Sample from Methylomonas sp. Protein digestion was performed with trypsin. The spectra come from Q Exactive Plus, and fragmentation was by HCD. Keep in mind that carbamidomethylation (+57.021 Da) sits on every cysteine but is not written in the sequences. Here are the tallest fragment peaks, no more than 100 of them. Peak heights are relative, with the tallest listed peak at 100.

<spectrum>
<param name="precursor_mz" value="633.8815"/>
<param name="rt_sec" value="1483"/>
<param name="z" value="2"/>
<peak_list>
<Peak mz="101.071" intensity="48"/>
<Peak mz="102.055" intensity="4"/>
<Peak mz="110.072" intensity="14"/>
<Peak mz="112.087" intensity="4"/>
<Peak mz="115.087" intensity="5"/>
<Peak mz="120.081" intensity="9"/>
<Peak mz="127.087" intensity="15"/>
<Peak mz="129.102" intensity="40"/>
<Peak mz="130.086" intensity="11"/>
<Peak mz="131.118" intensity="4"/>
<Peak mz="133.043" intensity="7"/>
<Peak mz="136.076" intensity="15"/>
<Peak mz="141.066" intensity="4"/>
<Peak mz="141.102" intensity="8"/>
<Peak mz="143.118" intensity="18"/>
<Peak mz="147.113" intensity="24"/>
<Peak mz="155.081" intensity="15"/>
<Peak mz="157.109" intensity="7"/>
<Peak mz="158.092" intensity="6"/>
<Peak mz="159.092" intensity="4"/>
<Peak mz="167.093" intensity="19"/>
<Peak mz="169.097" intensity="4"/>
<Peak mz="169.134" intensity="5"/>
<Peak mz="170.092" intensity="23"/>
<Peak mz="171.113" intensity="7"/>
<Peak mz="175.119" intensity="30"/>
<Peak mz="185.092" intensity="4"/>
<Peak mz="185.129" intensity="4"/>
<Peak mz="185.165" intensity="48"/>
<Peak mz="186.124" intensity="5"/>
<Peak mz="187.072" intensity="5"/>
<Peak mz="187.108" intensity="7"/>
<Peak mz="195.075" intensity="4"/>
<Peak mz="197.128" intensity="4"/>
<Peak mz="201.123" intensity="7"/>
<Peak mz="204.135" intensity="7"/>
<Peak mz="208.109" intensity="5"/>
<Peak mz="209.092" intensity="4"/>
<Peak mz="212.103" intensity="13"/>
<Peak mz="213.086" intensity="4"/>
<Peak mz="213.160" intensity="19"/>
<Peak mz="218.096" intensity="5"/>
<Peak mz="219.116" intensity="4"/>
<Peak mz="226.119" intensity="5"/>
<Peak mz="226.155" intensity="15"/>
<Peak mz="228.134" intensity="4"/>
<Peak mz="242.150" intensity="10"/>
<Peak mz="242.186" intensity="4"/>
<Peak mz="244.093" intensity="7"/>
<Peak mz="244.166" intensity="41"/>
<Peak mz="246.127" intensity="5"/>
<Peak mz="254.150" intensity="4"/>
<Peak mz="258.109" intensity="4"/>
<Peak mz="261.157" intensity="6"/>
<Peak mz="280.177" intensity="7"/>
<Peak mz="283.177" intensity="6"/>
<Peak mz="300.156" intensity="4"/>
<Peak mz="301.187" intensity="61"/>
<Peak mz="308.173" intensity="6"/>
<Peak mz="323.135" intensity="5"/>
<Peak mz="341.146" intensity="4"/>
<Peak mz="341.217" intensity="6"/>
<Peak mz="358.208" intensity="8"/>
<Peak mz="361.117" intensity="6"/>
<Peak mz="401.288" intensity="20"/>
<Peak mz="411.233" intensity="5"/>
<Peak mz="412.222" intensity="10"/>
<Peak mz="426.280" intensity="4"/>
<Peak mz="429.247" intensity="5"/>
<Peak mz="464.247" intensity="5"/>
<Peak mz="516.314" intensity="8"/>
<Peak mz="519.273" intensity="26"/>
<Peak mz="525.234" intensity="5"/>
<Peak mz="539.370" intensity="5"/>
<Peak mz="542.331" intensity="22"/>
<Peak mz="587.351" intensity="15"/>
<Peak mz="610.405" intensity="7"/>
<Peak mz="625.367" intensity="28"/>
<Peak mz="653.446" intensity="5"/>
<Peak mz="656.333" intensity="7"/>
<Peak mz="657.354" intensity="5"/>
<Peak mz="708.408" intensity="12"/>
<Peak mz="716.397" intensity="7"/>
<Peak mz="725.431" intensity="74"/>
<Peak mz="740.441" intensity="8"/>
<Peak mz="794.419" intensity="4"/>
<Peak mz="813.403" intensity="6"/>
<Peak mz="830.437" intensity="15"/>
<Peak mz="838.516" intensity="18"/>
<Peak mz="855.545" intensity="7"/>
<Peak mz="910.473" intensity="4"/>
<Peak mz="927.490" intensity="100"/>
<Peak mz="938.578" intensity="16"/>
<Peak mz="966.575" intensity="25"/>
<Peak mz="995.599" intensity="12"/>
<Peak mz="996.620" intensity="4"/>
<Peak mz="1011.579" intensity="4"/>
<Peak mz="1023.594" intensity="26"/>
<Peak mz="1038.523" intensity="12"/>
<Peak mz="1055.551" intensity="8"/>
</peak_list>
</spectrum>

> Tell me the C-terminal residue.
Lysine, K.

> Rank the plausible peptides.
#1 RVGILADLQGPK - 0.99

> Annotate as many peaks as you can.
147.113 -> y1, 244.166 -> y2, 301.187 -> y3, 429.247 -> y4, 542.331 -> y5, 657.354 -> y6, 1011.579 -> y10, 426.280 -> b4, 539.370 -> b5, 610.405 -> b6, 725.431 -> b7, 838.516 -> b8, 966.575 -> b9, 1023.594 -> b10, 129.102 -> y1-H2O, 130.086 -> y1-NH3, 226.155 -> y2-H2O, 283.177 -> y3-H2O, 411.233 -> y4-H2O, 412.222 -> y4-NH3, 708.408 -> b7-NH3, 938.578 -> a9, 995.599 -> a10, 625.367 -> p-NH3++, 300.156 -> int(LAD), 101.071 -> immonium Q, 112.087 -> immonium R-NH3
Probable co-eluting peptide: VIQPNEADLIR, charge 2, m/z 634.35; its peaks: 175.119 -> y1, 213.160 -> b2, 341.217 -> b3, 401.288 -> y3, 516.314 -> y4, 587.351 -> y5, 716.397 -> y6, 830.437 -> y7, 927.490 -> y8, 1055.551 -> y9